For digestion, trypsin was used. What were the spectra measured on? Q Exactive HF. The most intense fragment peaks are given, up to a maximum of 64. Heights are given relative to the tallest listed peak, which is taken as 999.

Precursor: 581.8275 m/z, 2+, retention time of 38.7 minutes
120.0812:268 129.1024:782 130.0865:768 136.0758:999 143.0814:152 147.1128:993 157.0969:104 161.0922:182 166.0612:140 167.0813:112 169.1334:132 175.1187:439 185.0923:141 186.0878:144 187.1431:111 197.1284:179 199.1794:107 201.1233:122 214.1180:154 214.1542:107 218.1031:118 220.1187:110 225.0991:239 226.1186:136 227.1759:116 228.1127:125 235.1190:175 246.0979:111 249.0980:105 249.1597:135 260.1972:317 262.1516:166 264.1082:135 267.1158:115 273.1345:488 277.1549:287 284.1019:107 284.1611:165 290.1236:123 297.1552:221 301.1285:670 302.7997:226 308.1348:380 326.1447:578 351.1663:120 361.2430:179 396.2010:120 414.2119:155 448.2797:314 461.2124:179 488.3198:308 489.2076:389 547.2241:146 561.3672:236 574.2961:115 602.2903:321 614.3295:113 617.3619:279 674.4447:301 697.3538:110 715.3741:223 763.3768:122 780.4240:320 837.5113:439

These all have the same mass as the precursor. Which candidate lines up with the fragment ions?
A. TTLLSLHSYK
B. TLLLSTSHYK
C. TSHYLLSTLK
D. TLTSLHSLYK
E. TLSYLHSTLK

TSHYLLSTLK, option C. The number of matched b and y ions is 1 for A, 1 for B, 11 for C, 1 for D and 5 for E.

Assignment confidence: secure, 99%
Explained peaks: 129.1024 y1-18, 130.0865 y1-17, 136.0758 imm. Y, 147.1128 y1, 161.0922 a2, 199.1794 internal-LL-28, 201.1233 internal-LS, 225.0991 internal-SH, 227.1759 internal-LL, 249.1597 internal-YL-28, 260.1972 y2, 273.1345 internal-HY-28, 277.1549 internal-YL, 301.1285 internal-HY, 308.1348 b3-18, 326.1447 b3, 361.2430 y3, 414.2119 internal-HYL, 448.2797 y4, 461.2124 a4, 489.2076 b4, 561.3672 y5, 574.2961 a5, 602.2903 b5, 674.4447 y6, 697.3538 b6-18, 715.3741 b6, 837.5113 y7